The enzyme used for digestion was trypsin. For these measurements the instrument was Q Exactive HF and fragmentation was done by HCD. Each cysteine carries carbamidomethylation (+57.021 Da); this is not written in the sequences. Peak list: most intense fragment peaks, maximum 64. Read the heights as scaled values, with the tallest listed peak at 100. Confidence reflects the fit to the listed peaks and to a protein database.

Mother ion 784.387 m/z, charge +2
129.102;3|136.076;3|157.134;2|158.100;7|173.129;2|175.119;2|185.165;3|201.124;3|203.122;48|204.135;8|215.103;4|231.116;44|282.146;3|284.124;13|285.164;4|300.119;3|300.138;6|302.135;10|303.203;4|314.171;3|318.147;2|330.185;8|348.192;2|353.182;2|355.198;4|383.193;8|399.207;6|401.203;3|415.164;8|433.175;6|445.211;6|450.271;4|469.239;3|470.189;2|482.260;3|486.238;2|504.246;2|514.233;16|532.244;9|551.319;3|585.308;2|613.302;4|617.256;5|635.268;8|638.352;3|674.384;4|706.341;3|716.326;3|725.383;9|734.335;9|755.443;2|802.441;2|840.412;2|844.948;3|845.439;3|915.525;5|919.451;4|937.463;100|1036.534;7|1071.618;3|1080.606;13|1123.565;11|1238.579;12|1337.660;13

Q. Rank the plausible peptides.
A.
- MVVDSVPDSSTFVGK (confidence 0.99)

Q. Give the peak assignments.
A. {"129.102": "y1-H2O", "203.122": "a2", "204.135": "y2", "215.103": "int(VD)", "231.116": "b2", "284.124": "int(VDS-H2O)", "300.119": "int(PDS)", "302.135": "int(VDS)", "303.203": "y3", "314.171": "int(VVD)", "330.185": "b3", "348.192": "int(TFV)", "401.203": "int(VVDS)", "445.211": "b4", "450.271": "y4", "469.239": "y9++", "504.246": "a5", "514.233": "b5-H2O", "532.244": "b5", "551.319": "y5", "613.302": "b6-H2O", "635.268": "int(PDSSTF)", "638.352": "y6", "725.383": "y7", "840.412": "y8", "919.451": "y9-H2O", "937.463": "y9", "1036.534": "y10", "1123.565": "y11", "1337.660": "y13"}

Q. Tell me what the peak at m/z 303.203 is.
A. You are looking at y3 at m/z 303.203, which corresponds to the last 3 residues (VGK), charge 1+.